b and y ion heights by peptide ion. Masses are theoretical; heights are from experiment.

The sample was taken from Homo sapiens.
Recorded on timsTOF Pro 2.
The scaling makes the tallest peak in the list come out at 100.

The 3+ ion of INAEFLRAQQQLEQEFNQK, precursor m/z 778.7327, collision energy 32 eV
MZ=228.1343|INT=65(b2) MZ=299.1714|INT=84(b3) MZ=389.2143|INT=63(y3) MZ=428.2140|INT=12(b4) MZ=461.7169|INT=100(y7++)
MZ=518.2589|INT=72(y8++) MZ=536.2827|INT=69(y4) MZ=586.3146|INT=54(b10++) MZ=646.3175|INT=95(y10++) MZ=650.3439|INT=47(b11++)
MZ=665.3253|INT=11(y5) MZ=706.8859|INT=69(b12++) MZ=710.3468|INT=67(y11++) MZ=793.3839|INT=14(y6) MZ=823.9159|INT=89(y13++)
MZ=835.4365|INT=51(b14++) MZ=844.4676|INT=6(b7) MZ=880.4579|INT=34(y14++) MZ=915.5047|INT=27(b8) MZ=922.4265|INT=54(y7)
MZ=953.9921|INT=69(y15++) MZ=973.4919|INT=48(b16++) MZ=1018.5134|INT=56(y16++) MZ=1035.5105|INT=32(y8) MZ=1043.5632|INT=43(b9)
MZ=1054.0320|INT=90(y17++) MZ=1111.0535|INT=31(y18++) MZ=1163.5691|INT=38(y9) MZ=1171.6218|INT=36(b10)

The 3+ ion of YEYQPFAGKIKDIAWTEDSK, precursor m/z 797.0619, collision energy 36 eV
MZ=293.1132|INT=31(b2) MZ=478.2144|INT=85(y4) MZ=584.2351|INT=74(b4) MZ=681.2878|INT=54(b5) MZ=720.8615|INT=36(b12++)
MZ=781.4147|INT=13(y14++) MZ=836.3785|INT=56(y7) MZ=903.4753|INT=87(y16++) MZ=967.5045|INT=49(y17++) MZ=1021.0069|INT=6(b17++)
MZ=1049.0363|INT=70(y18++) MZ=1064.4895|INT=26(y9) MZ=1113.5575|INT=100(y19++)

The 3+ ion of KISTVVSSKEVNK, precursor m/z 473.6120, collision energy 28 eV
MZ=261.1557|INT=42(y2) MZ=329.2183|INT=42(b3) MZ=352.7005|INT=51(y6++) MZ=396.2165|INT=39(y7++) MZ=430.2660|INT=34(b4)
MZ=489.2667|INT=26(y4) MZ=529.3344|INT=28(b5) MZ=545.8088|INT=100(y10++) MZ=579.8401|INT=42(b11++) MZ=589.3248|INT=24(y11++)
MZ=617.3617|INT=25(y5) MZ=628.4028|INT=28(b6) MZ=636.8615|INT=20(b12++) MZ=645.8668|INT=86(y12++) MZ=704.3937|INT=31(y6)
MZ=715.4349|INT=13(b7) MZ=791.4258|INT=72(y7) MZ=802.4669|INT=7(b8) MZ=890.4942|INT=45(y8) MZ=989.5626|INT=20(y9)
MZ=1090.6102|INT=22(y10) MZ=1177.6423|INT=20(y11)

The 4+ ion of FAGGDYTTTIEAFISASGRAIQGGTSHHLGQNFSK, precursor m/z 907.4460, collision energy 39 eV
MZ=448.1827|INT=90(b5) MZ=495.2562|INT=59(y4) MZ=611.2460|INT=68(b6) MZ=680.3362|INT=93(y6) MZ=685.3340|INT=91(y13++)
MZ=712.2937|INT=59(b7) MZ=793.4203|INT=14(y7) MZ=813.3414|INT=69(b8) MZ=991.5012|INT=47(y19++) MZ=1027.4731|INT=28(b10)
MZ=1067.5381|INT=100(y9) MZ=1070.5358|INT=60(y21++) MZ=1300.6519|INT=43(y25++) MZ=1312.6393|INT=74(y12) MZ=1357.1938|INT=42(y26++)
MZ=1458.2416|INT=47(y28++)

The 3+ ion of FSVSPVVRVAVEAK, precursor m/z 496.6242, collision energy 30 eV
MZ=446.2609|INT=48(y4) MZ=577.8482|INT=100(y11++) MZ=670.8984|INT=100(y13++) MZ=871.5359|INT=70(y8) MZ=1067.6571|INT=50(y10)
MZ=1154.6892|INT=70(y11)